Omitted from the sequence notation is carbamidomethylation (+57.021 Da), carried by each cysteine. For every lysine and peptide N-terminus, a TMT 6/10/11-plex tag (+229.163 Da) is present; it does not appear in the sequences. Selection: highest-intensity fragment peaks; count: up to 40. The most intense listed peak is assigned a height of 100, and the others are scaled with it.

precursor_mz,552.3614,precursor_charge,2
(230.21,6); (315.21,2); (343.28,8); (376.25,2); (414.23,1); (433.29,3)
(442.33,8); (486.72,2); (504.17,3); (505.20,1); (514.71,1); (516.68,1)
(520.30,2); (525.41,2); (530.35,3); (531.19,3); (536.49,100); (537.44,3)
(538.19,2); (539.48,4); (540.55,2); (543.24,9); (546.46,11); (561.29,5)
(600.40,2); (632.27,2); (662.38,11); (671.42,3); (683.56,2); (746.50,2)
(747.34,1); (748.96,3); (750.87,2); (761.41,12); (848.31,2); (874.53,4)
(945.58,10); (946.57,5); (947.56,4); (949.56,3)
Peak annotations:
ion	m/z
y1 +K	376.25
y2 +G	433.29
y3 +A	504.17
y4 +G	561.29
y5 +T	662.38
y6 +V	761.41
b1 +L	343.28
b2 +V	442.33
b4 +TG	600.40
b5 +A	671.42
Peptide call: LVTGAGK
How sure: firm, 99%
Mods: only the fixed ones; Formula: C44[13C]8H92N10[15N]2O13; Theoretical neutral mass: 1102.7116 Da; Precursor error: -3.0 ppm; Explained intensity: 23%; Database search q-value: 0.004; Observed mass: 1102.708 Da; Residues whose order the peaks leave open: none

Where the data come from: Sample from Rattus norvegicus. Recorded for this sample: strain: Han Wistar (RjHan:WI); time: 12 weeks on diet; diet: CDAA and CSAA animals mixed in one TMT plex. Proteins were proteolysed with trypsin. The spectra come from Orbitrap Fusion Lumos, and fragmentation was by CID. Fragments were measured at unit resolution, so match them within 0.5 m/z.